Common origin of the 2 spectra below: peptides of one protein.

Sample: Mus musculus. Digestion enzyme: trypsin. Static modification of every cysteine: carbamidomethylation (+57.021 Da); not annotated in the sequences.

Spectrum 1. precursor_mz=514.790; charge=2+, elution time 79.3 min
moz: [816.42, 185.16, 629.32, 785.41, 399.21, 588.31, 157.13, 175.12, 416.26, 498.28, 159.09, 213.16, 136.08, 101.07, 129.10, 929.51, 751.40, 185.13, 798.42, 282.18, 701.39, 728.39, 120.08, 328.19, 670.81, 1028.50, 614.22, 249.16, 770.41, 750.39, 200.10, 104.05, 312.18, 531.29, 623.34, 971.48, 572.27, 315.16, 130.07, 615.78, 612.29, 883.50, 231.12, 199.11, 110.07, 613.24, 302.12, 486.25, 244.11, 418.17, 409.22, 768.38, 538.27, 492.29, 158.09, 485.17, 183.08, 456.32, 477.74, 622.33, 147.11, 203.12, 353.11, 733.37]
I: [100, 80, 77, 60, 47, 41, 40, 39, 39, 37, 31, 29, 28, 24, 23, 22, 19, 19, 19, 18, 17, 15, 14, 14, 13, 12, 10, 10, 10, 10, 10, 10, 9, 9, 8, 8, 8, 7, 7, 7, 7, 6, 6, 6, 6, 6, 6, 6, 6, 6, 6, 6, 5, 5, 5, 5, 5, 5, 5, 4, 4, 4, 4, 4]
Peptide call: VLS(fo)IGDGIAR
Estimated confidence: 90%
Assignments: 175.12 [y(1)+], 416.26 [y(4)+], 531.29 [y(5)+], 588.31 [y(6)+], 701.39 [y(7)+], 816.42 [y(8)+], 929.51 [y(9)+], 213.16 [b(2)+], 328.19 [b(3)+], 158.09 [y(1)-NH3+], 798.42 [y(8)-H2O+], 185.16 [a(2)+]

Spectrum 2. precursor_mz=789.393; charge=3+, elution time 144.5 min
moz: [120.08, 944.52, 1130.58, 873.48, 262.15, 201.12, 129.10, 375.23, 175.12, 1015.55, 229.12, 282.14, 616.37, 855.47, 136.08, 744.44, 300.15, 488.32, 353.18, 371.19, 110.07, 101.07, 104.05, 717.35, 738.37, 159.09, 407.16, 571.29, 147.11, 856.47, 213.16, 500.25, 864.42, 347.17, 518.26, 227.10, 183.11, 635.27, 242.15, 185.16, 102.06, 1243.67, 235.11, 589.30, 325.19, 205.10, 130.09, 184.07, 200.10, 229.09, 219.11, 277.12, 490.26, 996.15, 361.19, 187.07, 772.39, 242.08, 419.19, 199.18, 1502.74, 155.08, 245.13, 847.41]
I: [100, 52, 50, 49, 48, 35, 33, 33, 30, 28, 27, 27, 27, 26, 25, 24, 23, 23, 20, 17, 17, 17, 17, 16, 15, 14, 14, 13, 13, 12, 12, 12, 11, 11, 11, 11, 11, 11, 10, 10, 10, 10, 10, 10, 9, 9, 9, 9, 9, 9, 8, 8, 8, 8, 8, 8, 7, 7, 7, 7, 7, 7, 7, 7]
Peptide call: EVAAFAQFGSDLDAAT(fo)QQLLSR
Estimated confidence: 90%
Assignments: 175.12 [y(1)+], 262.15 [y(2)+], 375.23 [y(3)+], 488.32 [y(4)+], 616.37 [y(5)+], 744.44 [y(6)+], 873.48 [y(7)+], 944.52 [y(8)+], 1015.55 [y(9)+], 1130.58 [y(10)+], 1243.67 [y(11)+], 1502.74 [y(14)+], 229.12 [b(2)+], 300.15 [b(3)+], 371.19 [b(4)+], 518.26 [b(5)+], 589.30 [b(6)+], 717.35 [b(7)+], 864.42 [b(8)+], 245.13 [y(2)-NH3+], 855.47 [y(7)-H2O+], 856.47 [y(7)-NH3+], 282.14 [b(3)-H2O+], 353.18 [b(4)-H2O+], 500.25 [b(5)-H2O+], 571.29 [b(6)-H2O+], 847.41 [b(8)-NH3+], 102.06 [a(1)+], 201.12 [a(2)+], 490.26 [a(5)+], 187.07 [internal DA], 200.10 [internal AQ], 205.10 [internal FG], 219.11 [internal AF], 242.15 [internal QL], 347.17 [internal FAQ], 361.19 [internal AAFA], 407.16 [internal FGSD], 101.07 [Q immonium], 120.08 [F immonium]

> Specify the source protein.
ATP synthase F(1) complex subunit alpha, mitochondrial (Atp5f1a, Q03265).

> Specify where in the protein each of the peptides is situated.
VLSIGDGIAR (74-83), EVAAFAQFGSDLDAATQQLLSR (442-463).

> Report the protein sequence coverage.
Residues covered: 32; residues in the protein: 553; coverage: 6%.